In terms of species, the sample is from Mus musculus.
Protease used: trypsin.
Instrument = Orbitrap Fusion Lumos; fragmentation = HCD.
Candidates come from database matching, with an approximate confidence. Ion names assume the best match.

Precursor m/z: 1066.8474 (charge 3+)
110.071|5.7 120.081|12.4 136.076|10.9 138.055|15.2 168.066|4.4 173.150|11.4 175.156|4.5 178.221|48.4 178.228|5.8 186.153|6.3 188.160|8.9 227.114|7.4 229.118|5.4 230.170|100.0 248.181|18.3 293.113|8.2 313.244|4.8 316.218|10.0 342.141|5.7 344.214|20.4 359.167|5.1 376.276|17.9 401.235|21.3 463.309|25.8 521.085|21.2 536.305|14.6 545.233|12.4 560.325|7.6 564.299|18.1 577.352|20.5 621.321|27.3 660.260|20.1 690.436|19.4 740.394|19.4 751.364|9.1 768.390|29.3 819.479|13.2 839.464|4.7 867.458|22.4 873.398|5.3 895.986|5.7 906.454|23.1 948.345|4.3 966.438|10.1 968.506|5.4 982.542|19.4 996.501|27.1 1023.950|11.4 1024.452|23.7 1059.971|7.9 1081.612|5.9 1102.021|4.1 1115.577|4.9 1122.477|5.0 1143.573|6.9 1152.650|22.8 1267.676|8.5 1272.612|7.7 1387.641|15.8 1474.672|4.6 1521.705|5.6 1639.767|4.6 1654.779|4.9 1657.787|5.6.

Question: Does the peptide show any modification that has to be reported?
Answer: Yes, this peptide has a TMT 6/10/11-plex tag on the N-terminus and a TMT 6/10/11-plex tag on K24.

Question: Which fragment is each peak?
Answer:
376.28 y1 +K[TMT6plex]
463.31 y2 +S
577.35 y3 +N
690.44 y4 +L
819.48 y5 +E
982.54 y6 +Y
1081.61 y7 +V
1152.65 y8 +A
1267.68 y9 +D
906.45 y14(2+)
1102.02 y17(2+) +FED
344.21 b1 +[TMT6plex]-N
401.24 b2 +G
564.30 b3 +Y
621.32 b4 +G
768.39 b5 +F
867.46 b6 +V
996.50 b7 +E
1143.57 b8 +F
1272.61 b9 +E
1387.64 b10 +D
1474.67 b11 +S
873.40 b13(2+) +RD
966.44 b15(2+) +AD
1023.95 b16(2+) +D
560.33 y3-NH3
751.36 b5-NH3
316.22 a1
536.31 a3
740.39 a5
839.46 a6
968.51 a7
1115.58 a8
229.12 internal VE
293.11 internal YE
359.17 internal DSR
120.08 imm. F
136.08 imm. Y
230.17 tag ion
1024.45 b16(2+) iso1

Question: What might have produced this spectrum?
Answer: [TMT6plex]-NGYGFVEFEDSRDADDAVYELNSK[TMT6plex]
ID confidence: almost certain

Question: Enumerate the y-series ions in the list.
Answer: y1, y2, y3, y4, y5, y6, y7, y8, y9, y14 and y17.

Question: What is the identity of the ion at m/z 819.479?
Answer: m/z 819.479: y5, the last 5 residues (ELNSK), charge 1+.

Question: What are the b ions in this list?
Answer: b1, b2, b3, b4, b5, b6, b7, b8, b9, b10, b11, b13, b15 and b16.